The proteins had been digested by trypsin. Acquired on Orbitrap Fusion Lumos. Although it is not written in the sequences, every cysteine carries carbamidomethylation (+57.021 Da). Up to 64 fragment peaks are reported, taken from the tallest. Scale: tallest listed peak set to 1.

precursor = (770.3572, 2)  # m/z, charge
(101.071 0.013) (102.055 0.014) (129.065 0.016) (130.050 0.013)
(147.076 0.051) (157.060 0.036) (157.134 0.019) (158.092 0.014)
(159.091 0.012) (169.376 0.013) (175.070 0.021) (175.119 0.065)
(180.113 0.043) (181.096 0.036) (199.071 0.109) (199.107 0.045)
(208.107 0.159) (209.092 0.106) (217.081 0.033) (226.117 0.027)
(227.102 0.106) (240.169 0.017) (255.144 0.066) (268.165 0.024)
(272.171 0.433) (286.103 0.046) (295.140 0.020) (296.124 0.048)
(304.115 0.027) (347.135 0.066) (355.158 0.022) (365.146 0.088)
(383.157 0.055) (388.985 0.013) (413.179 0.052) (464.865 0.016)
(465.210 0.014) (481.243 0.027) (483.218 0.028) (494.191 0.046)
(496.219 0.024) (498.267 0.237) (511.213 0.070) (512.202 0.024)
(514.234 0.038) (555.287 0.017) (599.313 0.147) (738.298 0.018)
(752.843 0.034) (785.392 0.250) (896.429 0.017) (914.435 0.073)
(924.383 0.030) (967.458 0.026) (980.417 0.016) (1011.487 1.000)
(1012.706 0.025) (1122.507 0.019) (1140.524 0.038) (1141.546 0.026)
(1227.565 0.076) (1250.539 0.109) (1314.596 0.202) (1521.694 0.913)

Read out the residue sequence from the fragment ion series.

Since the precursor at m/z 770.3572 has charge 2+, its neutral mass is 1538.700 Da.

y-ion ladder, read starting at the C-terminus, from H2O plus a proton (19.018):
y1 175.119: +156.101 = R
y2 272.171: +97.052 = P
y4 498.267: +226.096 = a gap consistent with E + P
y5 599.313: +101.046 = T
y6 785.392: +186.079 = W
y7 914.435: +129.043 = E
y8 1011.487: +97.052 = P
y9 1140.524: +129.037 = E
y10 1227.565: +87.041 = S
y11 1314.596: +87.031 = S
Interval from the last y ion to the full peptide (MH+): 225.11 = a gap consistent with P + Q

What the steps support is [225.11 Da]SSEPEWT[226.096 Da]PR; they leave the rest open.

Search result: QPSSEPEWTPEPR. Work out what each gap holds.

225.11 = QP (calculated 225.111)
226.096 = PE (calculated 226.095)
Calculated mass 1538.700 Da; observed 1538.700 Da.

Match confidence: very strong
Fragment matches:
y1+	175.119
y2+	272.171
y4+	498.267
y5+	599.313
y6+	785.392
y7+	914.435
y8+	1011.487
y9+	1140.524
y10+	1227.565
y11+	1314.596
b2+	226.117
y1-NH3+	158.092
y2-NH3+	255.144
y4-NH3+	481.243
y7-H2O+	896.429
b2-H2O+	208.107
b2-NH3+	209.092
b3-H2O+	295.140
b3-NH3+	296.124
b4-NH3+	383.157
b5-H2O+	511.213
b5-NH3+	512.202
b7-NH3+	738.298
b11-H2O+	1250.539
a1+	101.071
int(SS-CO)	147.076
int(SS-H2O)	157.060
int(SS)	175.070
int(TP-H2O)	181.096
int(SE-H2O)	199.071
int(TP)	199.107
int(SE)	217.081
int(EP)	227.102
int(SSE-H2O)	286.103
int(SSE)	304.115
int(PEW)	413.179
immonium E	102.055
immonium W	159.091